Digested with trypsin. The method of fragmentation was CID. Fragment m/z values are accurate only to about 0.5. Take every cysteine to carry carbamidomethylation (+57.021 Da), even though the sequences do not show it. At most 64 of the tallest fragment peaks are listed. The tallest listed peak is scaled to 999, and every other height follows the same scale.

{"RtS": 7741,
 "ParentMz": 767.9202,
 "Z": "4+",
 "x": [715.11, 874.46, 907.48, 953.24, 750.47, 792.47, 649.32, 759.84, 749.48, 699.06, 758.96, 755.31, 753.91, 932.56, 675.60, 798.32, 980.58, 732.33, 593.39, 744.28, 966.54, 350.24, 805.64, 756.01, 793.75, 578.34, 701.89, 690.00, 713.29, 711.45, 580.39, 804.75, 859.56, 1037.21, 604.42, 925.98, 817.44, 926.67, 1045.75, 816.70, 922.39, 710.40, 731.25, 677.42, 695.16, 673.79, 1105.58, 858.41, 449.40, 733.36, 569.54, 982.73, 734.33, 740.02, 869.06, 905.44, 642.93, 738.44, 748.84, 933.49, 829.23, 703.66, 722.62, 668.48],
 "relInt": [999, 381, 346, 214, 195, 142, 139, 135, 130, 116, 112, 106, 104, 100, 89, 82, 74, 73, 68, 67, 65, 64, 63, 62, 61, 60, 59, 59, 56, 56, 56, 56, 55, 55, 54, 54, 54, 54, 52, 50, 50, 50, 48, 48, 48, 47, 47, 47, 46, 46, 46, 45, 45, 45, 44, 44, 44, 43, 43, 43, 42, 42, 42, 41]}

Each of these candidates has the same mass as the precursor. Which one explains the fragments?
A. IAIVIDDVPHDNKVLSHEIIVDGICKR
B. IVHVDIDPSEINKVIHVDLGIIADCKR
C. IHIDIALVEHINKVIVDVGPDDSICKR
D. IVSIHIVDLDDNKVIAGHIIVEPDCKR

The answer is B, IVHVDIDPSEINKVIHVDLGIIADCKR.

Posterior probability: 0.99
Annotated peaks:
- b3, 350.24
- b4, 449.40
- y4, 578.34
- y5, 649.32
- b18^3+, 675.60
- b6, 677.42
- y12^2+, 699.06
- y20-H2O^3+, 753.91
- y13^2+, 755.31
- y20^3+, 759.84
- b7, 792.47
- y21^3+, 798.32
- y15^2+, 869.06
- y23^3+, 874.46
- y24^3+, 907.48
- y8, 932.56
- y8 isotope, 933.49
- y25^3+, 953.24
- y17^2+, 982.73
- y9, 1045.75
- b10, 1105.58